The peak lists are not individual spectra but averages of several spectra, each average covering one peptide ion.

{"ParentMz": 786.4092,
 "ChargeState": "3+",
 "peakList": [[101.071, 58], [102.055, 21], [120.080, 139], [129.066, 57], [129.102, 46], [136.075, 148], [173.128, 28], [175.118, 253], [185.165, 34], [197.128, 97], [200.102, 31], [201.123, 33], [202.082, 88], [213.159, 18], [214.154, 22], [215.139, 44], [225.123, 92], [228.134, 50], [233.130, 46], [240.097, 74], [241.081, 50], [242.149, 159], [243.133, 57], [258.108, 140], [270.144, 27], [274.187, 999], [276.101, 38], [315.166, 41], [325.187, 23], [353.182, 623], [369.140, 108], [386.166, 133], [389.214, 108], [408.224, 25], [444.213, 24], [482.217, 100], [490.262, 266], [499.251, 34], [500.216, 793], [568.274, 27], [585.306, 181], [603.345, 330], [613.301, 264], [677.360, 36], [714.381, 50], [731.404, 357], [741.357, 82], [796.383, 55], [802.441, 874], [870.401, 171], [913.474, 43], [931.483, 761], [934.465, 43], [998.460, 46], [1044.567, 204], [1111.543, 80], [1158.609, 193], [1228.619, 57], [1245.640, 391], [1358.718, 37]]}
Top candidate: QLQMIQEQISNLEAQITDVR, probability 99%
Elemental formula: C99H169N29O35S; Bond coverage: 13 of 19; Protein match: Keratin, type I cytoskeletal 9 (KRT9, P35527); Protein's organism: Homo sapiens; Residues whose order the peaks leave open: Q1-L2, Q3-Q8
Assignments:
274.187	y2
802.441	y7
931.483	y8
353.182	b3-NH3
1245.640	y11
731.404	y6
603.345	y5
490.262	y4
175.118	y1
1044.567	y9
1158.609	y10
242.149	b2
258.108	internal QE
386.166	internal QEQ
389.214	y3
197.128	internal IT-H2O
225.123	b2-NH3
202.082	internal SN
240.097	internal QE-H2O
101.071	a1
1228.619	y11-NH3
243.133	internal LE
228.134	internal NL
714.381	y6-NH3
215.139	internal IT
913.474	y8-H2O
315.166	internal ISN
1358.718	y12
499.251	internal IQEQ
201.123	internal IS
200.102	internal AQ
173.128	internal IS-CO
444.213	internal SNLE
214.154	a2
102.055	immonium E

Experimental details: Species: Homo sapiens. The experiment used HCD for fragmentation.